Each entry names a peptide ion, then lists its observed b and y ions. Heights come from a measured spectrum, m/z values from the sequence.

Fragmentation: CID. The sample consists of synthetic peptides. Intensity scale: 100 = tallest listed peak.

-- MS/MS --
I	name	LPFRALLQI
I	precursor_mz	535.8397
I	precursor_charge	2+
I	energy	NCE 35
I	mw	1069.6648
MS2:
211.144   1 (b2)
260.160   5 (y2)
349.721   1 (b6^2)
357.237   1 (y6^2)
358.213   1 (b3)
373.245   4 (y3)
406.263   3 (b7^2)
470.292   100 (b8^2)
479.298   20 (y8^2)
486.329   19 (y4)
514.314   55 (b4)
557.366   1 (y5)
585.351   2 (b5)
698.435   11 (b6)
713.467   1 (y6)
811.519   19 (b7)
860.535   2 (y7)
939.577   7 (b8)
957.588   1 (y8)

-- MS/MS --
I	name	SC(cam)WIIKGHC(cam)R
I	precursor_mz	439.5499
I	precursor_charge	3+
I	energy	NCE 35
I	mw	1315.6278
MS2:
168.078   1 (y2^2)
175.119   2 (y1)
236.608   1 (y3^2)
248.070   16 (b2)
265.119   1 (y4^2)
329.166   8 (y5^2)
335.150   2 (y2)
385.708   14 (y6^2)
423.221   2 (b7^2)
472.209   2 (y3)
491.750   1 (b8^2)
529.230   11 (y4)
535.290   100 (y8^2)
547.233   2 (b4)
571.765   2 (b9^2)
615.305   7 (y9^2)
657.325   4 (y5)
660.317   2 (b5)
770.409   2 (y6)
788.412   1 (b6)
845.434   1 (b7)
883.493   1 (y7)

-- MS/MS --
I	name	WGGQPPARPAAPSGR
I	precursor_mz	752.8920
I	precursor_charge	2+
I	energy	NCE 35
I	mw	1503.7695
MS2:
232.140   4 (y2)
244.108   7 (b2)
301.130   16 (b3)
319.172   3 (y3)
328.180   2 (y7^2)
406.230   5 (y8^2)
416.225   35 (y4)
429.188   15 (b4)
474.246   2 (b9^2)
487.262   12 (y5)
490.275   4 (y10^2)
526.241   5 (b5)
538.802   79 (y11^2)
545.283   3 (b11^2)
558.299   7 (y6)
602.831   10 (y12^2)
623.294   10 (b6)
631.342   27 (y13^2)
637.325   7 (b13^2)
655.352   100 (y7)
659.852   14 (y14^2)
665.836   6 (b14^2)
694.331   10 (b7)
811.453   3 (y8)
850.432   40 (b8)
882.490   3 (y9)
947.485   3 (b9)
979.543   9 (y10)
1018.522   12 (b10)
1076.596   7 (y11)
1089.559   33 (b11)
1186.612   1 (b12)
1204.655   4 (y12)
1261.676   4 (y13)
1273.644   2 (b13)
1330.665   16 (b14)

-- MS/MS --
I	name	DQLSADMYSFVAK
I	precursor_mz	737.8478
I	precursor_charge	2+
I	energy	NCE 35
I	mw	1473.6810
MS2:
218.150   3 (y2)
244.093   30 (b2)
317.218   6 (y3)
357.177   23 (b3)
444.209   14 (b4)
464.287   17 (y4)
515.246   6 (b5)
516.247   1 (y9^2)
551.319   31 (y5)
559.763   1 (y10^2)
616.305   6 (y11^2)
630.273   9 (b6)
680.334   5 (y12^2)
714.382   31 (y6)
761.313   10 (b7)
845.423   19 (y7)
924.377   15 (b8)
960.450   62 (y8)
1011.409   12 (b9)
1031.487   51 (y9)
1118.519   100 (y10)
1158.477   5 (b10)
1231.603   57 (y11)
1257.546   16 (b11)
1328.583   7 (b12)